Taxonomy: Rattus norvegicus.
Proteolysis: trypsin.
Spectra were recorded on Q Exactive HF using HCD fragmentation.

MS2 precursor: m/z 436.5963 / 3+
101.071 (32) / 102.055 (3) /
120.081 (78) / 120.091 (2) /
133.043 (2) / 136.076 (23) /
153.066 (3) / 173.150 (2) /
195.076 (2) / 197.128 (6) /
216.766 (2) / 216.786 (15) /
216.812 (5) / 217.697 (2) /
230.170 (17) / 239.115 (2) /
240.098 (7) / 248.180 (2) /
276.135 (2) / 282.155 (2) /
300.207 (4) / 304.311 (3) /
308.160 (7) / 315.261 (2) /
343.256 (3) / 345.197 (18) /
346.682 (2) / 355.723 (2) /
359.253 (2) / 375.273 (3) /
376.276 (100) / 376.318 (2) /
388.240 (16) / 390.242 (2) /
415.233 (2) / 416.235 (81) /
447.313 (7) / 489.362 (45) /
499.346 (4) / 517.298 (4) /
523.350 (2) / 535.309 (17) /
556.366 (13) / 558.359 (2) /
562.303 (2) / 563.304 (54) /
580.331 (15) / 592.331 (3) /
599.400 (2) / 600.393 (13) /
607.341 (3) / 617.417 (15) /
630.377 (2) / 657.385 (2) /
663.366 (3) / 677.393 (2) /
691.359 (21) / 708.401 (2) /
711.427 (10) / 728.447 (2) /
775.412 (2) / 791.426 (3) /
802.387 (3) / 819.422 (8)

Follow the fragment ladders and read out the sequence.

Converting the precursor at m/z 436.5963 (3+) to neutral mass gives 1306.767 Da.

In the y series, reading runs from the C-terminus and begins at water plus a proton (19.018):
y1 376.276: +357.258 = K(+229.16)
y2 489.362: +113.086 = L/I
y3 617.417: +128.055 = Q
Last y ion to whole peptide (MH+): 690.36 = a stretch that the mass alone does not identify

b series from the N-terminal end, starting value H+ (1.007):
b1 345.197: +344.190 = D with the terminal +229.16
b2 416.235: +71.038 = A
b3 563.304: +147.069 = F
b4 691.359: +128.055 = Q
b5 819.422: +128.063 = Q
The whole peptide (MH+ - H2O) lies 470.34 above the last b ion, matching a gap that may be K(+229.16) + L/I (this step gives no order)

Matched to [+229.1629]-DAFQQIK[+229.1629], 1306.765 Da calc. These steps cannot tell L from I.

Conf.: very high, 99%
Fragment assignments:
101.071	imm Q
120.081	imm F
230.170	tag ion
276.135	internal-FQ
345.197	b1
359.253	y1-NH3
376.276	y1
388.240	a2
416.235	b2
489.362	y2
535.309	a3
563.304	b3
600.393	y3-NH3
617.417	y3
663.366	a4
691.359	b4
728.447	y4-NH3
791.426	a5
802.387	b5-NH3
819.422	b5